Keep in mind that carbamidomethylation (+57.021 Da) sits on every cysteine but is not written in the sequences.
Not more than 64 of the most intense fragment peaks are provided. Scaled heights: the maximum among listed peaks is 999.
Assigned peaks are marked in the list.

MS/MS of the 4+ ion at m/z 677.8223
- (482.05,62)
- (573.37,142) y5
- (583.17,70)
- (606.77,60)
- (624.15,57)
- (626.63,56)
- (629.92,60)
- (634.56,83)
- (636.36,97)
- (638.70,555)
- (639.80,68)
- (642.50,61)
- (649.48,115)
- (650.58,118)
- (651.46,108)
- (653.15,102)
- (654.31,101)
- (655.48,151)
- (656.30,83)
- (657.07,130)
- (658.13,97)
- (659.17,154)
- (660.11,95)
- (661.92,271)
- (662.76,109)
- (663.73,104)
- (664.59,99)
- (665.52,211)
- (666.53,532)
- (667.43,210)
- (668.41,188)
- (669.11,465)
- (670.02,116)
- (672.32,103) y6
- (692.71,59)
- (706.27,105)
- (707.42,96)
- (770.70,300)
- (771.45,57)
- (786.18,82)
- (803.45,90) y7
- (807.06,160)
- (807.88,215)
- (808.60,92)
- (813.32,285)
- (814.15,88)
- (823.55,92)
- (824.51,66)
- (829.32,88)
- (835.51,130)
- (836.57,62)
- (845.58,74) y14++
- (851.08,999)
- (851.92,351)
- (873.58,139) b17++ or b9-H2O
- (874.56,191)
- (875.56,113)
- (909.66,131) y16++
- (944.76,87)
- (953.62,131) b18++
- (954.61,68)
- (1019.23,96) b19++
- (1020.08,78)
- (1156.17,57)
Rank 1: SALQYAASVAGLMITTECMVTDLPK + a calcium ion in place of two protons (+37.947 Da) (site open) (confidence 0.40)
Neutral mass: 2707.260 Da

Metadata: The sample: method: intact protein mass, micrOTOF II ESI-TOF. Proteolytic enzyme: trypsin. Fragmentation | CID. Fragment masses are of low resolution, good to about 0.5 m/z.